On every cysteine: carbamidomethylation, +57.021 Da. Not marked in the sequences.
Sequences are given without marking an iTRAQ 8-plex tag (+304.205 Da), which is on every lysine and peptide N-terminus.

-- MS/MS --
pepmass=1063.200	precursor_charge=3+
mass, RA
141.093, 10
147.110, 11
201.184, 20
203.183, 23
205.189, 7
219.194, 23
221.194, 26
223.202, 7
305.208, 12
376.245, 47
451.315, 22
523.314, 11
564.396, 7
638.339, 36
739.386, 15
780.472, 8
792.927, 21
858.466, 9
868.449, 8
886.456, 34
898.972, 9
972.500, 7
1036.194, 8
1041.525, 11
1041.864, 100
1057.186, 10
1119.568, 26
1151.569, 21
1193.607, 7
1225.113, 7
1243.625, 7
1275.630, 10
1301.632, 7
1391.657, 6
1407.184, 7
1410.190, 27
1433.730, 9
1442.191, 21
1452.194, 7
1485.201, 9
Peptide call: AFDTFPNM[Oxidation]FPDEQYLRDSEIK (0.99)
PTMs: oxidation on M8
Formula: C130[13C]14H215N33[15N]2O44S
Theoretical neutral mass: 3186.5793 Da
Backbone bonds with an ion: 11 of 20
Organism: Phaeodactylum tricornutum
Measured neutral mass: 3186.578 Da
Order not fixed by the main ion series: P6-M8, P10-D11, E12-D17, S18-E19
Ion assignments: 1041.864 precursor-CH4SO+++ | 376.245 b1 | 638.339 b3 | 886.456 b5 | 1119.568 y16-CH4SO++ | 451.315 y1 | 792.927 y10++ | 1151.569 y16++ | 739.386 b4 | 523.314 b2 | 1275.630 y18++ | 1057.186 precursor-H2O+++ | 898.972 y12++ | 858.466 a5 | 780.472 y4 | 868.449 b5-H2O | 1243.625 y18-CH4SO++ | 564.396 y2 | 972.500 y13++ | 1225.113 y17++ | 1391.657 b9

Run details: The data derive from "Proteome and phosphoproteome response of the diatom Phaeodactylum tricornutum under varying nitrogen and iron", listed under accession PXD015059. The material is from Phaeodactylum tricornutum. The sample: material: cells. Digestion was done with trypsin. MS instrument: LTQ Orbitrap Velos.